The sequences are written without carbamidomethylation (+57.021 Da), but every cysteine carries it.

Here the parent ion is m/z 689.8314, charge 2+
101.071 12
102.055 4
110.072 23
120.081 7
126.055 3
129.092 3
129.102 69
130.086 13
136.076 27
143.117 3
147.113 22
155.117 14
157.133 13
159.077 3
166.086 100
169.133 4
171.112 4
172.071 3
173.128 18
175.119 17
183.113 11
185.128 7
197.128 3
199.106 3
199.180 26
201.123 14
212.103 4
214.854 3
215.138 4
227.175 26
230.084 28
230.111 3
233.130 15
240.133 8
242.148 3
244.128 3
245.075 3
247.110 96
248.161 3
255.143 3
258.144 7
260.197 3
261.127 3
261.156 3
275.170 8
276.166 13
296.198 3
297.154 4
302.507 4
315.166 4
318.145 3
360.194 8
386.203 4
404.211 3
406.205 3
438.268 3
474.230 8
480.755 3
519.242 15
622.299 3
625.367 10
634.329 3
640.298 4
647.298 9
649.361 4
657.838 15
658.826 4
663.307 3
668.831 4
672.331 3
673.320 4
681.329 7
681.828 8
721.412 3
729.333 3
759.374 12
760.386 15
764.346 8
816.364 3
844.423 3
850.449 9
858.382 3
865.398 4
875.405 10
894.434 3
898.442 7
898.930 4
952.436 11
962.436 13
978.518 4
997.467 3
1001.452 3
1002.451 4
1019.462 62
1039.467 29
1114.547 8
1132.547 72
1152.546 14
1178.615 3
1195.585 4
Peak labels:
y1 +K 147.113
y2 +Q 275.170
y3 +E 404.211
y4 +D 519.242
y5 +Q 647.298
y6 +L 760.386
y7 +D 875.405
y8 +S 962.436
y9 +G 1019.462
y10 +I 1132.547
y11 2+ +M(ox) 640.298
b2 +VM(ox) 247.110
b3 +I 360.194
y1-H2O 129.102
y1-NH3 130.086
y2-NH3 258.144
y3-H2O 386.203
y7-NH3 858.382
y9-H2O 1001.452
y10-H2O 1114.547
b2-CH4SO 183.113
b3-CH4SO 296.198
internal-M(ox)IG 318.145
imm Q 101.071
imm E 102.055
y9-H2O M+1 1002.451
Call: VM(ox)IGSDLQDEQK
Probability correct: 99%
Next best: n/a
Calculated mass: 1377.6446 Da; Mass error: +2.6 ppm; Bond coverage: 11 of 11; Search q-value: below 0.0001; Neutral mass: 1377.648 Da; Stretches of unproven order: none

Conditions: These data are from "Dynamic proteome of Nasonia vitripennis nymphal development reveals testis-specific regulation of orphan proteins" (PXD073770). This one is from Nasonia vitripennis. The enzyme used for digestion was trypsin. MS used: Q Exactive HF.